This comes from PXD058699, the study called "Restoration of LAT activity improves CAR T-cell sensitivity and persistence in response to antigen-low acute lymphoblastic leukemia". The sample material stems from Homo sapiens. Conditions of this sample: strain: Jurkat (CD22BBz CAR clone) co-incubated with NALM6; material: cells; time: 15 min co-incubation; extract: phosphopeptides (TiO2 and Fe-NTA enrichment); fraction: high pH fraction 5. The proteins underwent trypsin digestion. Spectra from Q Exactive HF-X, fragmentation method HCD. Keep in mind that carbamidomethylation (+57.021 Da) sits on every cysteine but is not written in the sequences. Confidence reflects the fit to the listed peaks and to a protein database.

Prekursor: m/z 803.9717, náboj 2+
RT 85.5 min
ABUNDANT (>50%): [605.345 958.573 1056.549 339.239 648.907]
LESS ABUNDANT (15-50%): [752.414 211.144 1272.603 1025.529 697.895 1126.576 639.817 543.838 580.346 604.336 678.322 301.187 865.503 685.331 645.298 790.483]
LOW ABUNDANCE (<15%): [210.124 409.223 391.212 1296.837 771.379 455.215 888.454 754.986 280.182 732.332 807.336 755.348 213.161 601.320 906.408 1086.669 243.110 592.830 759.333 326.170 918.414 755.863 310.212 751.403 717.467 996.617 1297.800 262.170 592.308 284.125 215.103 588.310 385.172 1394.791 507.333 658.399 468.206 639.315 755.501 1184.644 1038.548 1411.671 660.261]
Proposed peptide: LVPIKPAPLPLS(ph)PGK
Assignment confidence: 0.99
Also possible: -
PTMs: phosphorylation on S12; Formula: C74H128N17O20P; Calculated monoisotopic mass: 1605.9259 Da; Share of listed intensity explained: 43%; Bond coverage: 7 of 14; Protein: Transcription factor Sp2 (SP2, Q02086); Protein positions: 67-81; Taxon: Homo sapiens; Measured neutral mass: 1605.929 Da
What each peak is: b2 (213.161); y3 (301.187); b3 (310.212); int PIK (339.239); int PIKPA (507.333); y11-H3PO4^2 (543.838); y6-H3PO4 (580.346); y11^2 (592.830); y13-H3PO4^2 (648.907); y6 (678.322); int PLPLS(ph)P (685.331); y13^2 (697.895); precursor-H3PO4^2 (754.986); y8-H3PO4 (790.483); y8 (888.454); y10-H3PO4 (958.573); y10-H2O (1038.548); y10 (1056.549); y11-H3PO4 (1086.669); y11 (1184.644); y13 (1394.791)